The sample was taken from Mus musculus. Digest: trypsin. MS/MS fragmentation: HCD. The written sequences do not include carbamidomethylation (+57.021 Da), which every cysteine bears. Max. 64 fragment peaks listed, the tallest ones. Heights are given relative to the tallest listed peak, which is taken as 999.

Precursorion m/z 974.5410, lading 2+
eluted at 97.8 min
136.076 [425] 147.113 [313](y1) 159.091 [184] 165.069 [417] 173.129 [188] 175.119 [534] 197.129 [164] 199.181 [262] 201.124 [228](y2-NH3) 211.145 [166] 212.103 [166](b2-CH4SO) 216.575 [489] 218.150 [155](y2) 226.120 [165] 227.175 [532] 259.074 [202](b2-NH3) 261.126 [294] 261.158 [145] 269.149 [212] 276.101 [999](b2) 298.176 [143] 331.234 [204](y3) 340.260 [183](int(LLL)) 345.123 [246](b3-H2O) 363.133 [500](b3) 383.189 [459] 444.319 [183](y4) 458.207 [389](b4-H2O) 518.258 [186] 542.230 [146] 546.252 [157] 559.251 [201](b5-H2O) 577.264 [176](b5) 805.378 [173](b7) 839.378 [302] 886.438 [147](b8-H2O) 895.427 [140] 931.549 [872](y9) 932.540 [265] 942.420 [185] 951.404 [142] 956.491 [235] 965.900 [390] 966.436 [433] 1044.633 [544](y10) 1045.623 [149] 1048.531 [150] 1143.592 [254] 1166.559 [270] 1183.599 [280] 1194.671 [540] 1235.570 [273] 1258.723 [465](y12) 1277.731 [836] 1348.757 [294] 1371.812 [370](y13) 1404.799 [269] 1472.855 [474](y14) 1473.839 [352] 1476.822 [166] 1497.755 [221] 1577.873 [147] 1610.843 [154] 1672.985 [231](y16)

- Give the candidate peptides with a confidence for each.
    M[Oxidation]QSLTLDVLGTSELLLAK 99%

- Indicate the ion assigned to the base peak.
  The ion at m/z 276.101 is b2, corresponding to the first 2 residues (MQ), charge 1+.

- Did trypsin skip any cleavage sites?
  No.

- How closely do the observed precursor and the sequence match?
  Error in ppm: +3.9 (calculated m/z 974.5372).